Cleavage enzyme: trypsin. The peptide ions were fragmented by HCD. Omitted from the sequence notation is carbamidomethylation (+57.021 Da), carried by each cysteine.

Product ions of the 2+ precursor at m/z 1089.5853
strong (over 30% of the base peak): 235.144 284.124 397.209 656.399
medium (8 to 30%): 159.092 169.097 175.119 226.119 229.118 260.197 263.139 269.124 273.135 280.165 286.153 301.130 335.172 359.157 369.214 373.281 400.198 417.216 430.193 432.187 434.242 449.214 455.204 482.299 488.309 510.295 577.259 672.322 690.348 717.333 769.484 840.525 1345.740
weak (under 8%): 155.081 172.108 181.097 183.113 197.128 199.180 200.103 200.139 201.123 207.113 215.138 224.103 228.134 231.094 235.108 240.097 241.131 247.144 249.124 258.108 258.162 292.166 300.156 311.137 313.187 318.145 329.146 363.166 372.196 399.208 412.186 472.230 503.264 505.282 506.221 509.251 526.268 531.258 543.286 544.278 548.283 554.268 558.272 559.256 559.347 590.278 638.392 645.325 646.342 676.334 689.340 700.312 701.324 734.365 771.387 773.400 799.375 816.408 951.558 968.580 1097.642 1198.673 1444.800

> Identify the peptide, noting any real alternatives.
VYK[+43.0058]NWVFTEQALPADLIK
Est. probability: 0.90

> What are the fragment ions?
656.399 = y6+, 397.209 = LPAD internal, 284.124 = PAD internal, 235.144 = a2+, 263.139 = b2+, 510.295 = PADLI internal, 400.198 = NWV internal, 434.242 = b3+, 159.092 = imm W, 769.484 = y7+, 1345.740 = y12+, 373.281 = y3+, 260.197 = y2+, 488.309 = y4+, 430.193 = TEQA internal, 449.214 = YK[+43.0058]N internal, 840.525 = y8+, 417.216 = b3-NH3+, 717.333 = b5-NH3+, 359.157 = TEQ internal, 1198.673 = y11+, 311.137 = EQA-H2O internal, 1444.800 = y13+, 300.156 = ADL internal, 472.230 = K[+43.0058]NW internal, 638.392 = y6-H2O+, 329.146 = EQA internal, 548.283 = b4+, 951.558 = y9-NH3+, 531.258 = b4-NH3+, 313.187 = QAL internal, 734.365 = b5+, 559.347 = y5+, 816.408 = b6-NH3+, 968.580 = y9+

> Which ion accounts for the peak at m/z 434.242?
m/z 434.242: b3+, the first 3 residues (VYK), charge 1+.

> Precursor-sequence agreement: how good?
Calc. m/z 1089.5833, error +1.8 ppm.